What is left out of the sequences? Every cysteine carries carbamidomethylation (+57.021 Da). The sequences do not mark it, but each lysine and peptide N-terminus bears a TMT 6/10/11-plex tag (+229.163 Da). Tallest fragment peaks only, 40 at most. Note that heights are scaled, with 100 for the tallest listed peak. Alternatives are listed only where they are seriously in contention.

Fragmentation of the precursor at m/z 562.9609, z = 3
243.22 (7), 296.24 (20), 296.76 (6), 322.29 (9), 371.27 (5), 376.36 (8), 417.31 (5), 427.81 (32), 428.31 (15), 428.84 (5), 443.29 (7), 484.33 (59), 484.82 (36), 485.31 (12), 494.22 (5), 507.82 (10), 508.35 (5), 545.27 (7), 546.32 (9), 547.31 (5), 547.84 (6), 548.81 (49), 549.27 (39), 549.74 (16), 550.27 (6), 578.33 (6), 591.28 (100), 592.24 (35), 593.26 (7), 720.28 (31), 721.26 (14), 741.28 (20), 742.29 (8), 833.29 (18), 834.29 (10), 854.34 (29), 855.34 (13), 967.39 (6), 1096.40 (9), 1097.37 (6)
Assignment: GYQYLLEPGDFR
Certainty: very strong
Elemental formula: C76[13C]4H116N17[15N]O22 | Mass error: -0.4 ppm | Matched intensity: 71% | Observed mass: 1685.861 Da
Assignments: 296.24 (y5 2+), 322.29 (y2), 417.31 (y7 2+), 427.81 (b5 2+), 484.33 (b6 2+), 494.22 (y4), 546.32 (y9-H2O 2+), 548.81 (b7 2+), 578.33 (b3), 591.28 (y5), 592.24 (y5 M+1), 720.28 (y6), 721.26 (y6 M+1), 741.28 (b4), 742.29 (b4 M+1), 833.29 (y7), 834.29 (y7 M+1), 854.34 (b5), 855.34 (b5 M+1), 967.39 (b6), 1096.40 (b7), 1097.37 (b7 M+1)

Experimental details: Organisms in this study: Homo sapiens and Bos taurus. Sample conditions: strain: MM.1S; material: cells. Digest: trypsin. Which instrument and fragmentation? Orbitrap Fusion Lumos and CID. Expect fragment mass errors of up to 0.5 m/z.